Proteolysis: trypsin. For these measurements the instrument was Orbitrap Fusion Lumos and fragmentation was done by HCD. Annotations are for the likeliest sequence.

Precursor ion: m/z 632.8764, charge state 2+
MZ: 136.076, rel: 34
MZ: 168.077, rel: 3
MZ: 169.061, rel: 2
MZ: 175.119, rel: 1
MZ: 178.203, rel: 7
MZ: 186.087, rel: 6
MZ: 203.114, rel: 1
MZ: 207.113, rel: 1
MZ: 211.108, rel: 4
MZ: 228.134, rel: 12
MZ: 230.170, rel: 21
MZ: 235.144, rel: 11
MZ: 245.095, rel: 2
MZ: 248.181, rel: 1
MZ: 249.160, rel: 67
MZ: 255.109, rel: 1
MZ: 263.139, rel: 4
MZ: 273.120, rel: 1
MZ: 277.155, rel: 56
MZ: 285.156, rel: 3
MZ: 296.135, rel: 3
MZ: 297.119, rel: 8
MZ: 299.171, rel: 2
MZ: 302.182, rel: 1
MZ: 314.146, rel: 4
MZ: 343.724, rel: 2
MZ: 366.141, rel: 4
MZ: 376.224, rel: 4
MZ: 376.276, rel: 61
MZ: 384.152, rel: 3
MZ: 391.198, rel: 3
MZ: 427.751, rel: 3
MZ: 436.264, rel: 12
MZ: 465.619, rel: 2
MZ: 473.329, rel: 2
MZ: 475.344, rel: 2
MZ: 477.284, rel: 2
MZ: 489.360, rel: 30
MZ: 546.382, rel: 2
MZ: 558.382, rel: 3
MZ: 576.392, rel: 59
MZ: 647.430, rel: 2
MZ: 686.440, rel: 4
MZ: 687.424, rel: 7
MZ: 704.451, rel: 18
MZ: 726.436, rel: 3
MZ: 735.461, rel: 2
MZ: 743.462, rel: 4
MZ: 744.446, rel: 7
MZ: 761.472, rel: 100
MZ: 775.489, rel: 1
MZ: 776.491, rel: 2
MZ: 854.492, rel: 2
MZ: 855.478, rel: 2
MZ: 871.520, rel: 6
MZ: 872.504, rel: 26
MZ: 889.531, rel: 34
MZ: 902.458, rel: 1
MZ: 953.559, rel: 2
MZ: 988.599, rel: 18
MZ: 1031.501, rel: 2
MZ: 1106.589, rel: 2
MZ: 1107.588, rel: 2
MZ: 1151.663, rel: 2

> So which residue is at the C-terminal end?
Lysine, written K.

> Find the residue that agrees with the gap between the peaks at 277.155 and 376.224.
gap=99.069; residue=valine (V); residue mass=99.068

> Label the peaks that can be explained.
{"376.28": "y1 +K[TMT6plex]", "489.36": "y2 +L", "576.39": "y3 +S", "704.45": "y4 +Q", "761.47": "y5 +G", "889.53": "y6 +Q", "988.60": "y7 +V", "1151.66": "y8 +Y", "277.16": "b2 +IY", "376.22": "b3 +V", "558.38": "y3-H2O", "686.44": "y4-H2O", "687.42": "y4-NH3", "343.72": "y4-H2O++", "743.46": "y5-H2O", "744.45": "y5-NH3", "871.52": "y6-H2O", "872.50": "y6-NH3", "436.26": "y6-H2O++", "249.16": "a2", "186.09": "QG internal", "228.13": "VQ internal", "235.14": "YV-CO internal", "255.11": "GQS-H2O internal", "263.14": "YV internal", "273.12": "GQS internal", "285.16": "VQG internal", "314.15": "QGQ internal", "391.20": "YVQ internal", "136.08": "imm(Y)", "230.17": "whole tag"}

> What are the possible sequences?
IYVQGQSLK[TMT6plex]
Posterior probability: 0.99

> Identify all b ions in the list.
b2 and b3.